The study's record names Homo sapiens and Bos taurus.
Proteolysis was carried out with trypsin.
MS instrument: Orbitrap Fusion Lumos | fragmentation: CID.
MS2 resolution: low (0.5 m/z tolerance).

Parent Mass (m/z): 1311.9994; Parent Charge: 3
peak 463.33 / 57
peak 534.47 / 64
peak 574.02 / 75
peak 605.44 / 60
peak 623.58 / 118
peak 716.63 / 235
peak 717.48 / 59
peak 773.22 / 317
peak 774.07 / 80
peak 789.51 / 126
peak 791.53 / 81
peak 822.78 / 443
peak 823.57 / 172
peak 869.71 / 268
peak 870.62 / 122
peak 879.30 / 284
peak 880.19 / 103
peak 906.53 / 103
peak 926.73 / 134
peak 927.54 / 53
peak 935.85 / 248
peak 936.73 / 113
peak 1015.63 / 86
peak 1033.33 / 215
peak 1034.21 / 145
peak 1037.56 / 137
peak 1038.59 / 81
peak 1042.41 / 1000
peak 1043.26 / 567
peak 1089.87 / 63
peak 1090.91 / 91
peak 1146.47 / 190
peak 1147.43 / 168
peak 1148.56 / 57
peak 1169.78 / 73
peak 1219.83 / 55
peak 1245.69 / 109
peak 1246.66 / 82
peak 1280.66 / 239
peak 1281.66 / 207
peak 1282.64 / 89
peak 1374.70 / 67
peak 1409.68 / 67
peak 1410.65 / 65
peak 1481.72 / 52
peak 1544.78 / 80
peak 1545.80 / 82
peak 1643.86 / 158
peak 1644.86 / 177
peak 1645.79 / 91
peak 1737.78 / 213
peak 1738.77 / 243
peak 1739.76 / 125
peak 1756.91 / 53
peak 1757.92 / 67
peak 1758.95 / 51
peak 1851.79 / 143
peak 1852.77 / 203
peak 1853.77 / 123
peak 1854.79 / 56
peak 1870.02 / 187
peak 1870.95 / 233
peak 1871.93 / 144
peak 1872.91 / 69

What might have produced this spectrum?
[TMT6plex]-FALNNPEMVEGLVLINVNPC[Carbamidomethyl]AEGWMDWAASK[TMT6plex] 99%

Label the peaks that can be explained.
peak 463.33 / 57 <y2>
peak 534.47 / 64 <y3>
peak 574.02 / 75 <unassigned>
peak 605.44 / 60 <y4>
peak 623.58 / 118 <unassigned>
peak 716.63 / 235 <unassigned>
peak 717.48 / 59 <unassigned>
peak 773.22 / 317 <b12^2>
peak 774.07 / 80 <unassigned>
peak 789.51 / 126 <b5>
peak 791.53 / 81 <y5>
peak 822.78 / 443 <b13^2>
peak 823.57 / 172 <unassigned>
peak 869.71 / 268 <unassigned>
peak 870.62 / 122 <unassigned>
peak 879.30 / 284 <unassigned>
peak 880.19 / 103 <unassigned>
peak 906.53 / 103 <y6>
peak 926.73 / 134 <b15-H2O^2 or y14^2>
peak 927.54 / 53 <unassigned>
peak 935.85 / 248 <b15^2>
peak 936.73 / 113 <unassigned>
peak 1015.63 / 86 <b7>
peak 1033.33 / 215 <y16^2 or b17-H2O^2>
peak 1034.21 / 145 <unassigned>
peak 1037.56 / 137 <y7>
peak 1038.59 / 81 <y7 M+1>
peak 1042.41 / 1000 <b17^2>
peak 1043.26 / 567 <unassigned>
peak 1089.87 / 63 <unassigned>
peak 1090.91 / 91 <unassigned>
peak 1146.47 / 190 <b8 or y18^2>
peak 1147.43 / 168 <unassigned>
peak 1148.56 / 57 <unassigned>
peak 1169.78 / 73 <unassigned>
peak 1219.83 / 55 <unassigned>
peak 1245.69 / 109 <b9>
peak 1246.66 / 82 <b9 M+1>
peak 1280.66 / 239 <y9>
peak 1281.66 / 207 <y9 M+1>
peak 1282.64 / 89 <unassigned>
peak 1374.70 / 67 <b10>
peak 1409.68 / 67 <y10>
peak 1410.65 / 65 <y10 M+1>
peak 1481.72 / 52 <unassigned>
peak 1544.78 / 80 <b12>
peak 1545.80 / 82 <b12 M+1>
peak 1643.86 / 158 <b13>
peak 1644.86 / 177 <b13 M+1>
peak 1645.79 / 91 <unassigned>
peak 1737.78 / 213 <y13>
peak 1738.77 / 243 <y13 M+1>
peak 1739.76 / 125 <unassigned>
peak 1756.91 / 53 <b14>
peak 1757.92 / 67 <b14 M+1>
peak 1758.95 / 51 <unassigned>
peak 1851.79 / 143 <y14>
peak 1852.77 / 203 <y14 M+1>
peak 1853.77 / 123 <unassigned>
peak 1854.79 / 56 <unassigned>
peak 1870.02 / 187 <b15>
peak 1870.95 / 233 <b15 M+1>
peak 1871.93 / 144 <unassigned>
peak 1872.91 / 69 <unassigned>

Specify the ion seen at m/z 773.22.
Ion: b12^2. m/z: 773.22. Corresponds to the first 12 residues (FALNNPEMVEGL), charge 2+.

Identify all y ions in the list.
y2, y3, y4, y5, y6, y7, y9, y10, y13 and y14.